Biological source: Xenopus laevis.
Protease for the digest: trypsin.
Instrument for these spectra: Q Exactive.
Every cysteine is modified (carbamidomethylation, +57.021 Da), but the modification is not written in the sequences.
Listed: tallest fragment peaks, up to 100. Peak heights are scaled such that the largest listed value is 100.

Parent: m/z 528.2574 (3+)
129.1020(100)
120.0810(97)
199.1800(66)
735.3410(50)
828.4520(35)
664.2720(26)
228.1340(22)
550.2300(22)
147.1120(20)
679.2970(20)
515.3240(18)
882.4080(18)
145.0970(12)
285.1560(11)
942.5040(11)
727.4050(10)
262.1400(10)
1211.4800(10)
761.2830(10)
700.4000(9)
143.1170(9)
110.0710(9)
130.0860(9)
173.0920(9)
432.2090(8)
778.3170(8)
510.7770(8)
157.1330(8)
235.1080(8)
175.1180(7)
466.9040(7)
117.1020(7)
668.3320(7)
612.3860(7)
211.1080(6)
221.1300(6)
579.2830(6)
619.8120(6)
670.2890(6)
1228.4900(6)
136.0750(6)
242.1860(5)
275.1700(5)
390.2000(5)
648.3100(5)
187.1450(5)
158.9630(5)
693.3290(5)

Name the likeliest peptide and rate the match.
IIKSTDFNNCQDK
Match confidence: near certain

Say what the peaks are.
120.0810	immonium F
129.1020	y1-H2O
130.0860	y1-NH3
147.1120	y1
199.1800	a2
242.1860	internal IK
262.1400	y2
390.2000	y3
432.2090	internal KSTD
550.2300	y4
664.2720	y5
670.2890	y11-NH3++
735.3410	y12++
761.2830	y6-NH3
778.3170	y6
1228.4900	y10

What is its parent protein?
Vitellogenin-A2 (P18709), residues 179 to 191 (shared; other genes: 1).

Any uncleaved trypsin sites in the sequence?
1; cleavage was missed after K3.

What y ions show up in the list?
y1, y2, y3, y4, y5, y6, y10 and y12.